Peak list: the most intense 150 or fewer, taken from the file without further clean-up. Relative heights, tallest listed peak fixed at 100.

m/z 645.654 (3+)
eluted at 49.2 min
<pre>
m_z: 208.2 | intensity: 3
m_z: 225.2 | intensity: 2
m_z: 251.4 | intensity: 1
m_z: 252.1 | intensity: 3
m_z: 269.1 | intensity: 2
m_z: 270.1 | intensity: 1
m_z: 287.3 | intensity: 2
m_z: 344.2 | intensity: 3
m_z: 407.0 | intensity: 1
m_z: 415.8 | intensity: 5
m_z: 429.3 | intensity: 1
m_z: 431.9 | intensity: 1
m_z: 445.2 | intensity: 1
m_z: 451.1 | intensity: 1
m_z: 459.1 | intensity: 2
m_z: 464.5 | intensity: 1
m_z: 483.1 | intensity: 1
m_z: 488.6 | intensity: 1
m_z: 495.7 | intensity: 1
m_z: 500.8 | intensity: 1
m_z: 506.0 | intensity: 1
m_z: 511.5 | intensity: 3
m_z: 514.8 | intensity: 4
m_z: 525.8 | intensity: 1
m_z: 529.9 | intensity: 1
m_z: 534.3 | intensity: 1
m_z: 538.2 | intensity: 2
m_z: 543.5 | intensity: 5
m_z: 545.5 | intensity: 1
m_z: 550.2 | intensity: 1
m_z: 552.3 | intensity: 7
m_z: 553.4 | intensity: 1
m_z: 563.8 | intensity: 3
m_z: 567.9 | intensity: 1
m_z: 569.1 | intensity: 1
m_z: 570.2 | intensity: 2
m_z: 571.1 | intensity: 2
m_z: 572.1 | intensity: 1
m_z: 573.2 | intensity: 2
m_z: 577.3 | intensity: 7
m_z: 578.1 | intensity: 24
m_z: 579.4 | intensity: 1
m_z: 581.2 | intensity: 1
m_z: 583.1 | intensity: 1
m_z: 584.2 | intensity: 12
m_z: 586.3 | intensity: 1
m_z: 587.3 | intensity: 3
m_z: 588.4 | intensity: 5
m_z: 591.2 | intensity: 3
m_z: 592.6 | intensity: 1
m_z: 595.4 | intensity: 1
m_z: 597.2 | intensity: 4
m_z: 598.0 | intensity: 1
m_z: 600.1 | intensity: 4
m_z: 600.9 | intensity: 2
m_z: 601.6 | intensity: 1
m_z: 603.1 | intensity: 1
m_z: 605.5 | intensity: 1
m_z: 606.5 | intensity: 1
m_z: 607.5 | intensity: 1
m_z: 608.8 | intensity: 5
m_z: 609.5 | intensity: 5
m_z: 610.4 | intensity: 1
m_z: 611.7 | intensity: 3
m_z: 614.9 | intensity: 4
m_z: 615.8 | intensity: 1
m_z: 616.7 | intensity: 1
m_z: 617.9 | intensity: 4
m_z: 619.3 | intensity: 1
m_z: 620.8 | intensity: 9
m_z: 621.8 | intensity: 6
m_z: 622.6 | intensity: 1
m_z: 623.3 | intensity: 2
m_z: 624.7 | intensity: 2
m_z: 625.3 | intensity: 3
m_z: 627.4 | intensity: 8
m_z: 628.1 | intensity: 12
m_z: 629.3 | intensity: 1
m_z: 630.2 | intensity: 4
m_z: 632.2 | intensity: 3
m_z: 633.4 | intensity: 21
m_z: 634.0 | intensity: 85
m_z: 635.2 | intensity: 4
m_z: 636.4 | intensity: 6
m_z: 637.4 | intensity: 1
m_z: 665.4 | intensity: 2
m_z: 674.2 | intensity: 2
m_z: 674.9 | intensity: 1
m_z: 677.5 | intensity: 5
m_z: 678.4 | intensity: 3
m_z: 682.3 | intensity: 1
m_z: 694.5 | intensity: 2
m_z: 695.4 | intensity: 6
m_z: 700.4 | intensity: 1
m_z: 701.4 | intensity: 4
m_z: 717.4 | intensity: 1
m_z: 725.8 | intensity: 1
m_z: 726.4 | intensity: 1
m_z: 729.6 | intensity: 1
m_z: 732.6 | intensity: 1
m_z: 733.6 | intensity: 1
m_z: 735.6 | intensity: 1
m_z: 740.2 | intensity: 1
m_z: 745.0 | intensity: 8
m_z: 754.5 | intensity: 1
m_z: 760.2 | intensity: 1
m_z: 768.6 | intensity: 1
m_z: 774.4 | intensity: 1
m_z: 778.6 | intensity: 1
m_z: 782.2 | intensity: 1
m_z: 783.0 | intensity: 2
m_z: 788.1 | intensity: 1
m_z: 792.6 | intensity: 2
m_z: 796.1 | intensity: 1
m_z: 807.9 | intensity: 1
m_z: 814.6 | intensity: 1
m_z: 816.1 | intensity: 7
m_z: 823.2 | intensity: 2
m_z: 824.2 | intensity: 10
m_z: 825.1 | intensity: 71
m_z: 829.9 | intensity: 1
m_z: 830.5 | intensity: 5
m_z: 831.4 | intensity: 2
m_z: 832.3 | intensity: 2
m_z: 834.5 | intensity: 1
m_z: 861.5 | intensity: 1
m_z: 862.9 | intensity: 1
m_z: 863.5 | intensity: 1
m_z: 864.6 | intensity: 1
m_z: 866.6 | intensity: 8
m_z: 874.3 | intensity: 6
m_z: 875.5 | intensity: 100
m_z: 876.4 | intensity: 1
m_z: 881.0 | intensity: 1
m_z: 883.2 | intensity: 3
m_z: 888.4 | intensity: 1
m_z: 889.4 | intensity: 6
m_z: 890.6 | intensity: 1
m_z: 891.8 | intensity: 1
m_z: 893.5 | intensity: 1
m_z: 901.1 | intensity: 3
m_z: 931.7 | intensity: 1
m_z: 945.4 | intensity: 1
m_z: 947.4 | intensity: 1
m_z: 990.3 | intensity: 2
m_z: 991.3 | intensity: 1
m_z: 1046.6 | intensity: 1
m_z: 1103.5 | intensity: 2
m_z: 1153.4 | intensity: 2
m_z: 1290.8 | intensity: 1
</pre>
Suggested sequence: GQTC[Carbamidomethyl]VVHYTGMLEDGK[Label:13C(6)]K[Label:13C(6)] (0.99)
Matched intensity: 46%; Bonds covered: 9 of 16; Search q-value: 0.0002; Order taken from the database: G1-Q2, T3-C4, V6-H7, Y8-T9, E13-D14, G15-K17
Ions assigned:
mz,ion
344.2,y3
552.3,b10++
570.2,y5-H2O
577.3,y10++
578.1,y15-H2O+++
584.2,y15+++
588.4,y5
617.9,b11++
620.8,y16-H2O+++
628.1,b6-NH3
629.3,b6-NH3 isotope
695.4,y12++
701.4,y6
745.0,y13++
825.1,y14++ or b15++
866.6,y15-H2O++
875.5,y15++
889.4,y8
890.6,y8 isotope
1103.5,b10

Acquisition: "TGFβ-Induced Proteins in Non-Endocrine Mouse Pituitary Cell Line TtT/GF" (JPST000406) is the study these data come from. The biological source of the sample is Mus musculus. Sample conditions: strain: TtT/GF; material: cultured cells; silac mix: vehicle (light) and TGFβ (heavy); fraction: fraction 16. Proteolysis: trypsin. Recorded on LTQ Orbitrap. Low-resolution MS/MS; allow 0.5 m/z on fragment masses.